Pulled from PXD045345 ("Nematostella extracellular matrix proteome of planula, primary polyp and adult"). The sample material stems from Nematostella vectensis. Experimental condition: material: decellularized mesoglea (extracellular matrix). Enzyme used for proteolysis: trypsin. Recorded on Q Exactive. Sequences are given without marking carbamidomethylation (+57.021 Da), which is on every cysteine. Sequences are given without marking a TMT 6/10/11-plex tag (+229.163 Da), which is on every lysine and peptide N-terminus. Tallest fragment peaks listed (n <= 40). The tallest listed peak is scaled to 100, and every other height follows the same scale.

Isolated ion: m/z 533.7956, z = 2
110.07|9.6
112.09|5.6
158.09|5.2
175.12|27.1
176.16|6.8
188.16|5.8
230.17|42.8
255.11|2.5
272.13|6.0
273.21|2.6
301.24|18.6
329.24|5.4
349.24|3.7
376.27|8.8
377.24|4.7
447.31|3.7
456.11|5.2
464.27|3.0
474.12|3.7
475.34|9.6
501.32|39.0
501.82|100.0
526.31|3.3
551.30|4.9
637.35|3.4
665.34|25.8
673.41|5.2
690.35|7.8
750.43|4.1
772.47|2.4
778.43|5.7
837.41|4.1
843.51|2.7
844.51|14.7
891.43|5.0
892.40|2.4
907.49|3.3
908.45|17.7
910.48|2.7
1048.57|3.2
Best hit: FSSNINR
Estimated confidence: 99%
PTMs: only the fixed ones | Mass error: -0.3 ppm | Bond coverage: 6 of 6 | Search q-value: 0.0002 | Protein's organism: Nematostella vectensis | Residues the ladder does not order: none
Interpreted peaks: R-17 immonium 112.09, y1-17 158.09, y1 175.12, intact tag 230.17, y2-17 272.13, a1 349.24, b1 377.24, b2 464.27, b3 551.30, a4 637.35, b4 665.34, y6 690.35, a5 750.43, b5 778.43